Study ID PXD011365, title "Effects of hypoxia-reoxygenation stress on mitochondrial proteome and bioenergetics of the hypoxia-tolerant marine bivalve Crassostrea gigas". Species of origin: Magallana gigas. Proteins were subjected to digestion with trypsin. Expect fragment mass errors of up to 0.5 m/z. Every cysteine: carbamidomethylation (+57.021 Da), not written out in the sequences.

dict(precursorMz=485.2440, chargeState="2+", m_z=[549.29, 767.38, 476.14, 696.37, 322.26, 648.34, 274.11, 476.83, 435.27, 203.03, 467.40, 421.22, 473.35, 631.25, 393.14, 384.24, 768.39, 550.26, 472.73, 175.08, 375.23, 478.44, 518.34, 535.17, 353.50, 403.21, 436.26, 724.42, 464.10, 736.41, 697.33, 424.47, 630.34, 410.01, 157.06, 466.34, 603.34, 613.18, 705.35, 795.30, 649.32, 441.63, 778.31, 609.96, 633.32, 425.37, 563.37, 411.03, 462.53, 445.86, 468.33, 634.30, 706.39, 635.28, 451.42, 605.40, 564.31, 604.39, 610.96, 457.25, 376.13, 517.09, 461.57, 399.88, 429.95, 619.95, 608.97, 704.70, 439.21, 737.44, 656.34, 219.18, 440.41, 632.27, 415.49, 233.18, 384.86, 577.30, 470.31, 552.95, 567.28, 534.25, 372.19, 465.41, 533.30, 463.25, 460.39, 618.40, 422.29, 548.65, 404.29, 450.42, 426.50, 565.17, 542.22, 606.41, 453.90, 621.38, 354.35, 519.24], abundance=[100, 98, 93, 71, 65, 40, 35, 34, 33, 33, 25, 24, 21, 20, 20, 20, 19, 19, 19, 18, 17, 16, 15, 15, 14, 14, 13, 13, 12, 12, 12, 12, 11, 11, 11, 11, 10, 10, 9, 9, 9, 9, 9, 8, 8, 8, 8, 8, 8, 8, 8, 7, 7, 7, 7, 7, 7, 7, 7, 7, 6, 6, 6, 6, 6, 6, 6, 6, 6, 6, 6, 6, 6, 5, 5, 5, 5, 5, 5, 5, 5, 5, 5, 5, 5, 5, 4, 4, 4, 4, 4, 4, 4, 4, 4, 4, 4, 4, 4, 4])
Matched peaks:
322.26  y2 +FR
435.27  y3 +I
549.29  y4 +N
696.37  y5 +F
767.38  y6 +A
384.24  y6++
203.03  b2 +SD
274.11  b3 +A
421.22  b4 +F
535.17  b5 +N
648.34  b6 +I
795.30  b7 +F
157.06  y1-H2O
403.21  b4-H2O
630.34  b6-H2O
631.25  b6-NH3
778.31  b7-NH3
393.14  a4
175.08  y1 or a2
476.14  p-H2O++
404.29  b4-H2O 13C
422.29  b4 13C
436.26  y3 13C
550.26  y4 13C
632.27  b6-NH3 13C
649.32  b6 13C
697.33  y5 13C
768.39  y6 13C
Proposed sequence: SDAFNIFR (confident, 99%)
Mods: none; Explained intensity: 59%; Cleavages seen: 6 of 7; Observed mass: 968.473 Da